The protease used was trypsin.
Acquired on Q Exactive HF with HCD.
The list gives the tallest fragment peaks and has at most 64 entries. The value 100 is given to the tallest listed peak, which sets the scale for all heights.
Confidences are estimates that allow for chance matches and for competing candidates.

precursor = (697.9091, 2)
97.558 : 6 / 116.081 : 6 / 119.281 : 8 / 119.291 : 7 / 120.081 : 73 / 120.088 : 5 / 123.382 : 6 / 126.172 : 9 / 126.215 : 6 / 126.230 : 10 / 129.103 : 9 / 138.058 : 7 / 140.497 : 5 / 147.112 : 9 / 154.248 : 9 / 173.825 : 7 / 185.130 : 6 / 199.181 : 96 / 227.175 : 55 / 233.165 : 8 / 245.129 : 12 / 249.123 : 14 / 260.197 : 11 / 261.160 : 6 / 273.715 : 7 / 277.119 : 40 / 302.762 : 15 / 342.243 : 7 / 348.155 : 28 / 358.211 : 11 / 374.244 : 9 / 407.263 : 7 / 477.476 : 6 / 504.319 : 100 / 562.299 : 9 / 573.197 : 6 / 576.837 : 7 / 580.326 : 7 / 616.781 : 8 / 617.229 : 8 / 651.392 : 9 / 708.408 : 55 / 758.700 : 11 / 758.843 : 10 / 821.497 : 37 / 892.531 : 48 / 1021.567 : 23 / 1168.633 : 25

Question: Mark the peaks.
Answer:
- F immonium, 120.081
- y_1-18, 129.103
- y_1, 147.112
- int(AI), 185.130
- a_2, 199.181
- b_2, 227.175
- int(LF-28), 233.165
- int(FP), 245.129
- int(FE-28), 249.123
- y_2, 260.197
- int(LF), 261.160
- int(FE), 277.119
- int(FEA), 348.155
- int(PFL), 358.211
- b_3, 374.244
- y_3, 407.263
- y_4, 504.319
- y_5, 651.392
- y_6, 708.408
- y_7, 821.497
- y_8, 892.531
- y_9, 1021.567
- y_10, 1168.633

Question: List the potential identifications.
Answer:
#1 LLFEAIGFPFLK (confidence 0.99)

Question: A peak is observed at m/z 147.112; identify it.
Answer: Identity of m/z 147.112: y_1 - the last residue (K), charge 1+.

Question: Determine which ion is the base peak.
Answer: At m/z 504.319: y_4, corresponding to the last 4 residues (PFLK), charge 1+.